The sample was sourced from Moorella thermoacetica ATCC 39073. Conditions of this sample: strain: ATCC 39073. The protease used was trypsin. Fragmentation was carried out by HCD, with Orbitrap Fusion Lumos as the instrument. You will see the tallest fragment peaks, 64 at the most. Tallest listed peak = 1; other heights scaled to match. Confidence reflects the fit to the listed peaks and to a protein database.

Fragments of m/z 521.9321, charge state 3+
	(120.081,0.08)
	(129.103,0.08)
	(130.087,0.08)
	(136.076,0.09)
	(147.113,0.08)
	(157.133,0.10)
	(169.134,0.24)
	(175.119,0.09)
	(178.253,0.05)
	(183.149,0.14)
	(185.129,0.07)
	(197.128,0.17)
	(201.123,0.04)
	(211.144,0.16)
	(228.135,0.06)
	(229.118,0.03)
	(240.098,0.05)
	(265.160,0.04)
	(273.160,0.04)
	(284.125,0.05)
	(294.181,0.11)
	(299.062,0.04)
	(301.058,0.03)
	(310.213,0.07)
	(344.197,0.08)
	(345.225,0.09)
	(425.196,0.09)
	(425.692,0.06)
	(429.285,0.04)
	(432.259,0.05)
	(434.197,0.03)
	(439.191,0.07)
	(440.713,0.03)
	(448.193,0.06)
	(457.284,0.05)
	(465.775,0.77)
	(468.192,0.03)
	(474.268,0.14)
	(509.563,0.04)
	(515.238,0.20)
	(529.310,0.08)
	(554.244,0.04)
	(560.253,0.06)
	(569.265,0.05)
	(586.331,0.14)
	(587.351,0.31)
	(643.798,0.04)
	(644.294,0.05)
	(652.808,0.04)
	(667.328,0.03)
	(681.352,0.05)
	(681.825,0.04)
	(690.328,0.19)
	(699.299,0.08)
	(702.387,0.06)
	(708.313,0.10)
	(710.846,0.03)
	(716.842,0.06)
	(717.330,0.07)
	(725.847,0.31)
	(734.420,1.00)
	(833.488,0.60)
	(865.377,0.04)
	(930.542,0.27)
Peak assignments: no ion series assigned
Potential peptides: none found
Measured neutral mass: 1562.774 Da